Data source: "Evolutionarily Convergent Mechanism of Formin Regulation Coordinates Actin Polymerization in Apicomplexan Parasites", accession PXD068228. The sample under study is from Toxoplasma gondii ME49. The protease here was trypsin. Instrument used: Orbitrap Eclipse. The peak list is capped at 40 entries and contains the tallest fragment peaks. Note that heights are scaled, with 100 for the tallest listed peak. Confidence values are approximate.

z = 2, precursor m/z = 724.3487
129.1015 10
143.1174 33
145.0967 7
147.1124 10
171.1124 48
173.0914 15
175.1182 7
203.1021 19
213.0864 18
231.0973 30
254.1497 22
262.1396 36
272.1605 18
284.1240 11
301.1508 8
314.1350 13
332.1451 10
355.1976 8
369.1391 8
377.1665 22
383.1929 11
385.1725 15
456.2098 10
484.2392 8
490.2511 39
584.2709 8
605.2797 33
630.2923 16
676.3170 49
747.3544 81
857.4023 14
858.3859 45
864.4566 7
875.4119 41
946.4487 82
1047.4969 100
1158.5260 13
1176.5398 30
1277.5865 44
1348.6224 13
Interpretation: VATETAQAADLDDK
Confidence in the match: confident, 99%
Alternative assignments: nothing close
Molecular formula: C59H98N16O26; Cleavages seen: 13 of 13; Protein: Leucine rich repeat-containing protein (TGME49_304670, A0A125YYU3); Organism: Toxoplasma gondii; Residues whose order the peaks leave open: none
Ion assignments: 129.10: y1-18; 143.12: a2; 145.10: int AT-28; 147.11: y1; 171.11: b2; 173.09: int AT; 203.10: int TE-28; 213.09: int TE-18; 231.10: int TE; 254.15: b3-18; 262.14: y2; 272.16: b3; 301.15: int TAQ; 314.14: int TET-18; 332.15: int TET; 377.17: y3; 383.19: b4-18; 484.24: b5-18; 490.25: y4; 605.28: y5; 630.29: y12-18(2+); 676.32: y6; 747.35: y7; 857.40: y8-18; 858.39: y8-17; 875.41: y8; 946.45: y9; 1047.50: y10; 1158.53: y11-18; 1176.54: y11; 1277.59: y12; 1348.62: y13